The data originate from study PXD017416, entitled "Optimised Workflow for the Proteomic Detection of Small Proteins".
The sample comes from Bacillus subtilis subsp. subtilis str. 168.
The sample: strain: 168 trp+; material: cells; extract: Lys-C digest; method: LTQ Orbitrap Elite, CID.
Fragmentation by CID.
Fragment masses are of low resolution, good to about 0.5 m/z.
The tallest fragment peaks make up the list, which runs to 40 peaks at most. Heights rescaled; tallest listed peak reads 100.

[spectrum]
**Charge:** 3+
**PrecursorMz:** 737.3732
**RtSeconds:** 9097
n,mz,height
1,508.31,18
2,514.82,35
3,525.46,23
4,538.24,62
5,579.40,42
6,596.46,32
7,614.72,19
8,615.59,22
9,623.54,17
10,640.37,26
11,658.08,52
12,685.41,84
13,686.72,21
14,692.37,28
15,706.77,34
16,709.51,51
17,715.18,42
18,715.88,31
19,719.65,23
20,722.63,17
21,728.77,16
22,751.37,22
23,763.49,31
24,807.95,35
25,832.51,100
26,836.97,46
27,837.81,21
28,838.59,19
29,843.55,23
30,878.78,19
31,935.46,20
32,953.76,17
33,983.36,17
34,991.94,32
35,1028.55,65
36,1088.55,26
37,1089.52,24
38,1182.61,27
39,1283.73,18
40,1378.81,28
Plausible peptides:
1. (cam)-GLLLAAIEDNDPVFFFEDK (confidence 45%)
2. other (confidence 55%)
Neutral mass: 2209.098 Da
Marked peaks:
832.51	y6
685.41	y5
1028.55	y8
538.24	y4
709.51	b7
836.97	b15^2
514.82	y8^2
807.95	y13^2
991.94	y17^2
596.46	b6
763.49	b14^2
1378.81	b13
1182.61	b11
640.37	b12^2
525.46	b5
843.55	y14^2
751.37	y12^2
686.72	y11^2
935.46	y16^2